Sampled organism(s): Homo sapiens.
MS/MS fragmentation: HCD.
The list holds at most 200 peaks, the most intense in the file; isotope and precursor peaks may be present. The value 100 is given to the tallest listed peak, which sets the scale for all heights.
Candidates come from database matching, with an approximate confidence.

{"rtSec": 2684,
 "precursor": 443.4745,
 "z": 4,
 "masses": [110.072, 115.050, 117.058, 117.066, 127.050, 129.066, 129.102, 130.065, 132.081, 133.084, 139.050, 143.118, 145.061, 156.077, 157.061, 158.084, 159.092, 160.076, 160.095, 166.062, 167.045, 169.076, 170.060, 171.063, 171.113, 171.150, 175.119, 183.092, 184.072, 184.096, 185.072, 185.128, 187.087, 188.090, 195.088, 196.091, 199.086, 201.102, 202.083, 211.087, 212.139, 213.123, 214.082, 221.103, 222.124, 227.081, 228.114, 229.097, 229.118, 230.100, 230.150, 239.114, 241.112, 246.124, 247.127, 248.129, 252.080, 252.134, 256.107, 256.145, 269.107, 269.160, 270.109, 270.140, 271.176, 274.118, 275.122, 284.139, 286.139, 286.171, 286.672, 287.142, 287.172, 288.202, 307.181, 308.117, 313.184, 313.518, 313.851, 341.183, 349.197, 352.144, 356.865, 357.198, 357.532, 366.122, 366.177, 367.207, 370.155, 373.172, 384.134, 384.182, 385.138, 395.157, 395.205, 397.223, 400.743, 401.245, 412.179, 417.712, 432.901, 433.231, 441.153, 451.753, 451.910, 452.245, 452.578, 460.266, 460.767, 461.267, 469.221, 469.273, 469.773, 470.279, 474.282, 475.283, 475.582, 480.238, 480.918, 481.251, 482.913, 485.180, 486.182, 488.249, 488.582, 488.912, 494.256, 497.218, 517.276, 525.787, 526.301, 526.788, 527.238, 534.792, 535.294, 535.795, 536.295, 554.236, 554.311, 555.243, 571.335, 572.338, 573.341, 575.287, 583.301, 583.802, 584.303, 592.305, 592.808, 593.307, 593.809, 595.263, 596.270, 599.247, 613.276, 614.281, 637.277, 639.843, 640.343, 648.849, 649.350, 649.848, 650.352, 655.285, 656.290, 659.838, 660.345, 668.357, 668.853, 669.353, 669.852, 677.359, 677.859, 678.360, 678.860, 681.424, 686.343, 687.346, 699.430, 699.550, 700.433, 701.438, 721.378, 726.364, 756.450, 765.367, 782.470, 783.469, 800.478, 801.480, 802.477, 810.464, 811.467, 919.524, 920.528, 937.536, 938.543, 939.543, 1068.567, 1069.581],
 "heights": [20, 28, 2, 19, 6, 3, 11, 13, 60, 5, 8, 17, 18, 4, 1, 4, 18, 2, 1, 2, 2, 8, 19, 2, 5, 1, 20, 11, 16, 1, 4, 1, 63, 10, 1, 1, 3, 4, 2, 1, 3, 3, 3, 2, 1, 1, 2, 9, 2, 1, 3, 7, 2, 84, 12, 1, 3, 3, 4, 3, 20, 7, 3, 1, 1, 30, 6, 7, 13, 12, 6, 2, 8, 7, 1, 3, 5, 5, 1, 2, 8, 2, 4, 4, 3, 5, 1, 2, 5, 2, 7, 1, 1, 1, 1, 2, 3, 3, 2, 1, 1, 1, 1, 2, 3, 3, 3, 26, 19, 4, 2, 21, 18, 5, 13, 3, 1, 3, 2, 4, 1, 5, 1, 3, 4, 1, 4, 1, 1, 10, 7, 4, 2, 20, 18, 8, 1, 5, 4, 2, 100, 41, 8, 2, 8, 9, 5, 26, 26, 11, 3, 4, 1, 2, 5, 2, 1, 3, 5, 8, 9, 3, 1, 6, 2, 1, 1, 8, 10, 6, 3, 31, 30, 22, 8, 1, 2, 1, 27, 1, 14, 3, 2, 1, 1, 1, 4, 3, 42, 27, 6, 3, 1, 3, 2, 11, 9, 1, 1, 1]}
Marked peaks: y1 +R at 175.119, y2 +I at 288.202, y3 +W at 474.282, y4 +P at 571.335, y4 2+ at 286.171, y5 +K at 699.430, y6 +T at 800.478, y6 2+ at 400.743, y7 +H at 937.536, y7 2+ at 469.273, y7 3+ at 313.184, y8 2+ +M at 534.792, y8 3+ at 356.865, y9 2+ +D at 592.305, y9 3+ at 395.205, y10 2+ +L at 648.849, y10 3+ at 432.901, y11 2+ +G at 677.359, y11 3+ at 451.910, y12 3+ +S at 480.918, b2 +SW at 274.118, y2-NH3 at 271.176, y4-NH3 at 554.311, y6-H2O at 782.470, y7-H2O at 919.524, y7-H2O 2+ at 460.266, y8-H2O 2+ at 525.787, y9-H2O 2+ at 583.301, y10-H2O 2+ at 639.843, y11-H2O 2+ at 668.357, b2-H2O at 256.107, a2 at 246.124, internal GS-CO at 117.066, internal GS-H2O at 127.050, internal GL-CO at 143.118, internal GS at 145.061, internal GL at 171.113, internal GSG-H2O at 184.072, internal GSG at 202.083, internal TK-H2O at 212.139, internal HT-H2O at 221.103, internal LD at 229.118, internal TK at 230.150, internal HT at 239.114, internal MH-CO at 241.112, internal PW-CO at 256.145, internal MH at 269.107, internal PW at 284.139, internal GLD at 286.139, internal HTK-H2O at 349.197, internal MHT-H2O at 352.144, internal HTK at 367.207, internal MHT at 370.155, internal SGLD at 373.172, internal DMH at 384.134, internal PWI at 397.223, internal DMHT at 485.180, internal LDMH at 497.218, imm H at 110.072, imm W at 159.092, imm W isotope at 160.095, a2 isotope at 247.127, a2 2nd isotope at 248.129, internal MH isotope at 270.109, b2 isotope at 275.122, y4 2+ isotope at 286.672, internal GLD isotope at 287.142, y7 3+ isotope at 313.518, y7 3+ 2nd isotope at 313.851, y8 3+ isotope at 357.198, y8 3+ 2nd isotope at 357.532, internal DMH isotope at 385.138, y6 2+ isotope at 401.245, y11 3+ isotope at 452.245, y11 3+ 2nd isotope at 452.578, y7-H2O 2+ isotope at 460.767, y7-H2O 2+ 2nd isotope at 461.267, y7 2+ isotope at 469.773, y7 2+ 2nd isotope at 470.279, y3 isotope at 475.283, internal DMHT isotope at 486.182, y8 2+ isotope at 535.294, y8 2+ 2nd isotope at 535.795, y8 2+ 3rd isotope at 536.295, y4 isotope at 572.338, y4 2nd isotope at 573.341, y9-H2O 2+ isotope at 583.802, y9-H2O 2+ 2nd isotope at 584.303, y9 2+ isotope at 592.808, y9 2+ 2nd isotope at 593.307, y9 2+ 3rd isotope at 593.809, y10-H2O 2+ isotope at 640.343, y10 2+ isotope at 649.350, y10 2+ 2nd isotope at 649.848, y10 2+ 3rd isotope at 650.352, y11-H2O 2+ isotope at 668.853, y11-H2O 2+ 2nd isotope at 669.353, y11-H2O 2+ 3rd isotope at 669.852, y11 2+ isotope at 677.859, y11 2+ 2nd isotope at 678.360, y11 2+ 3rd isotope at 678.860, y5 isotope at 700.433, y5 2nd isotope at 701.438, y6-H2O isotope at 783.469, y6 isotope at 801.480, y6 2nd isotope at 802.477, y7-H2O isotope at 920.528, y7 isotope at 938.543, y7 2nd isotope at 939.543
First choice: SWGSGLDMHTKPWIR 99%
Modified residues: none
Chemical formula: C80H119N23O21S
Calculated mass: 1769.8672 Da
Protein: S-methylmethionine--homocysteine S-methyltransferase BHMT2 (BHMT2, Q9H2M3)
Measured neutral mass: 1769.869 Da